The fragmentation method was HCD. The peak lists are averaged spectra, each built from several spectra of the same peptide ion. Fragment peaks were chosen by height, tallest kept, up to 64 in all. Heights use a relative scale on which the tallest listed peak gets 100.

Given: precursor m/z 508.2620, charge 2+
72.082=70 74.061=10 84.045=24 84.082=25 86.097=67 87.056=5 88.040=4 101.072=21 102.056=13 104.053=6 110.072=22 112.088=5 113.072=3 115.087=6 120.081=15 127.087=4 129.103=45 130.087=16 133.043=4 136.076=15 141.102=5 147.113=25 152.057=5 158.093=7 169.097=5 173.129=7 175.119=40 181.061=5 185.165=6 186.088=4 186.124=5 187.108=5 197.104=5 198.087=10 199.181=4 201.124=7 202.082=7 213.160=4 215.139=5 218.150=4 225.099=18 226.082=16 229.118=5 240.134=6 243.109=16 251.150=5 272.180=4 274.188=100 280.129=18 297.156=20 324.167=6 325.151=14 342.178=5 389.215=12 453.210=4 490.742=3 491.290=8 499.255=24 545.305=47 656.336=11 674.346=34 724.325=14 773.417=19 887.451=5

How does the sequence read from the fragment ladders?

The precursor ion (m/z 508.2620, charge 2+) has a neutral mass of 1014.509 Da.

y series, read from the C-terminus, starting from water plus a proton (19.018):
y1 175.119: +156.101 = R
y2 274.188: +99.069 = V
y3 389.215: +115.027 = D
y? 545.305: +156.090 = a gap (could be R, or G + V, in either order)
y? 674.346: +129.041 = a mass that would fit E
y? 773.417: +99.071 = V
y? 887.451: +114.034 = N
Subtracting the last y ion from MH+: 128.07 = Q

The b ladder begins at 1.007 (a proton) and is read from the N-terminus:
b2 243.109: +242.102 = a gap (could be N + Q, in either order)
b3 342.178: +99.069 = V

So far the sequence reads QNV<gap 129.041><gap 156.090>DVR, with masses in place of the unread parts.

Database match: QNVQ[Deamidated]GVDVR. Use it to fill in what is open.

129.041 = Q[Deamidated] (calculated 129.043)
156.090 = GV (calculated 156.090)
Its calculated mass is 1014.509 Da, and the precursor gives 1014.509.

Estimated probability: 0.99
Fragment ions: 274.188 (y2), 72.082 (immonium V), 545.305 (y5), 175.119 (y1), 674.346 (y6), 84.045 (immonium Q-NH3), 499.255 (precursor-H2O²⁺), 101.072 (a1), 773.417 (y7), 225.099 (b2-H2O), 243.109 (b2), 226.082 (b2-NH3), 724.325 (b7-H2O), 325.151 (b3-NH3), 389.215 (y3), 656.336 (y6-H2O), 201.124 (int VQ[Deamidated]-CO), 158.093 (y1-NH3), 324.167 (b3-H2O), 887.451 (y8), 87.056 (immonium N), 229.118 (int VQ[Deamidated]), 112.088 (immonium R-NH3), 342.178 (b3), 453.210 (b4-H2O), 88.040 (immonium D)